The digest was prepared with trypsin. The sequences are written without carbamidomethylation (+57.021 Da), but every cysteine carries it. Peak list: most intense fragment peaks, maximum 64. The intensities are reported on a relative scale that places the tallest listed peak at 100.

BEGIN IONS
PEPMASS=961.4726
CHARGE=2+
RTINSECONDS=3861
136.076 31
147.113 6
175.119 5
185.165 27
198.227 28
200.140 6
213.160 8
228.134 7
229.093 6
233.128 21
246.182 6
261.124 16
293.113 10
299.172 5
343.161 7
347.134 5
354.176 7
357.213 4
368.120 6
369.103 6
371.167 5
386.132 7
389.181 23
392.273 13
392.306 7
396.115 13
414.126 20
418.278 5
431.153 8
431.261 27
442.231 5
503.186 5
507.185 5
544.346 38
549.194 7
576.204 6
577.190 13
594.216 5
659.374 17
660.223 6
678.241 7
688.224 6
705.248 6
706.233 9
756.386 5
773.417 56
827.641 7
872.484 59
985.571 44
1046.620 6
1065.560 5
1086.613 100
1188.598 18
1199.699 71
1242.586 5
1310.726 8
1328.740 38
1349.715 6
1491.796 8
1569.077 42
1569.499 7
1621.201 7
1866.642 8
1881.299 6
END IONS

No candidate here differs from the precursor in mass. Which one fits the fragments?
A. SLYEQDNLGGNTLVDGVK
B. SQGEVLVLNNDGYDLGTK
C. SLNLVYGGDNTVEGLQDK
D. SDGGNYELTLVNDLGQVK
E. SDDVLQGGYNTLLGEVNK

D
Matching the b and y ions to the spectrum gives 2 for A, 1 for B, 1 for C, 14 for D and 2 for E.

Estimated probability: 0.90
Ion assignments: 136.076 [Imm-Y], 147.113 [y1], 185.165 [LV-CO internal], 200.140 [QV-CO internal], 213.160 [LV internal], 228.134 [QV internal], 229.093 [GGN internal], 246.182 [y2], 293.113 [YE internal], 299.172 [LGQ internal], 343.161 [NDL internal], 357.213 [y3-NH3], 414.126 [b5-NH3], 431.153 [b5], 431.261 [y4], 442.231 [LVND internal], 544.346 [y5], 576.204 [b6-H2O], 577.190 [b6-NH3], 594.216 [b6], 659.374 [y6], 705.248 [b7-H2O], 706.233 [b7-NH3], 756.386 [y7-NH3], 773.417 [y7], 872.484 [y8], 985.571 [y9], 1086.613 [y10], 1199.699 [y11], 1310.726 [y12-H2O], 1328.740 [y12], 1491.796 [y13]